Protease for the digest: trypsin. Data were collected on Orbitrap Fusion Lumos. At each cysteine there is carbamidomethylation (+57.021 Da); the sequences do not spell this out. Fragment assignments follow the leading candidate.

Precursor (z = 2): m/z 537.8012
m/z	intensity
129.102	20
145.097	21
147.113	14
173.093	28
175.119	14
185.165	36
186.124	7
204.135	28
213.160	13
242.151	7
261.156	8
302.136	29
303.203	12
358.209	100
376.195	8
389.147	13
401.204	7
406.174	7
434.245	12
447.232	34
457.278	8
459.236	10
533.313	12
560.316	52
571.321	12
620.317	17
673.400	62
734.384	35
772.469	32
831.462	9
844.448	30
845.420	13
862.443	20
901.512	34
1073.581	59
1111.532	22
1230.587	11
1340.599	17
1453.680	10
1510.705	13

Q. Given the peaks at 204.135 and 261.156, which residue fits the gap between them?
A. Measured gap 57.021 versus residue mass 57.021: a match to glycine (G).

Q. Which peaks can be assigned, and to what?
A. 129.102 y(1)-H2O, 147.113 y(1), 185.165 a(2), 186.124 y(2)-H2O, 204.135 y(2), 213.160 b(2), 261.156 y(3), 358.209 y(4), 406.174 internal QYN, 457.278 y(5), 571.321 y(6), 734.384 y(7), 845.420 y(8)-NH3, 862.443 y(8)

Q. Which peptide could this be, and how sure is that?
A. VLQYNVPGGK 0.99

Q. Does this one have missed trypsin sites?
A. No.